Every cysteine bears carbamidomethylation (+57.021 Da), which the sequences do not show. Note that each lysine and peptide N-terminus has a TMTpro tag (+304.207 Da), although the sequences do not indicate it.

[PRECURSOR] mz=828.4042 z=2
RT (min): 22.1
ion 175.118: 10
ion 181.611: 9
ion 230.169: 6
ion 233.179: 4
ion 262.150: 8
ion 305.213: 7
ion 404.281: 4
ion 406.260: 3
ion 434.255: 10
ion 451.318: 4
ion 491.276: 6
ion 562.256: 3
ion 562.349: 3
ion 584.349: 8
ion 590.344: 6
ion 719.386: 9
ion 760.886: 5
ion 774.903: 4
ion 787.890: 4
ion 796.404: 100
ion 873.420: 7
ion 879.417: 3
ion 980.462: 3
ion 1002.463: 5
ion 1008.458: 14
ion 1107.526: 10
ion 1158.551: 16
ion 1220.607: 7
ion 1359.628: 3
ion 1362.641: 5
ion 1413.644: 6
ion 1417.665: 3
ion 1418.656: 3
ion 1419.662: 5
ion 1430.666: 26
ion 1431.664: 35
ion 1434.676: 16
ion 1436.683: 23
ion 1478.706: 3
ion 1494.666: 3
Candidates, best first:
1. EGVECEVINM[Oxidation]R (secure, 99%)
Modifications: oxidation on M10 | Elemental formula: C61[13C]7H115N17[15N]2O24S2 | Monoisotopic mass: 1654.7979 Da | Mass error: -2.5 ppm | Matched intensity: 55% | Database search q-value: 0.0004 | Source protein: Pyruvate dehydrogenase E1 component subunit beta, mitochondrial (PDHB, P11177) | Organism: Homo sapiens | Precursor neutral mass: 1654.794 Da
Fragment assignments: 175.118 [y1] | 305.213 [tag ion] | 406.260 [a1] | 434.255 [b1] | 491.276 [b2] | 562.349 [a3] | 584.349 [y5-64] | 590.344 [b3] | 719.386 [b4] | 796.404 [p-64^2] | 873.420 [y7-64] | 879.417 [b5] | 980.462 [a6] | 1002.463 [y8-64] | 1008.458 [b6] | 1107.526 [b7] | 1158.551 [y10-64] | 1220.607 [b8]

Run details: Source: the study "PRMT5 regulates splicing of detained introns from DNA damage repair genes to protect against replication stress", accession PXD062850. The sample was sourced from Homo sapiens. The study asks why Merkel cell carcinoma cells are sensitive to PRMT5 inhibition. Cells were treated with a PRMT5 inhibitor for 4, 8 or 12 days and profiled by multiplexed TMT proteomics, alongside CRISPR screening and transcriptome analysis of detained intron splicing. Experimental condition: material: Merkel cell carcinoma cells. Proteins were subjected to digestion with trypsin. For these measurements the instrument was Orbitrap Eclipse and fragmentation was done by HCD.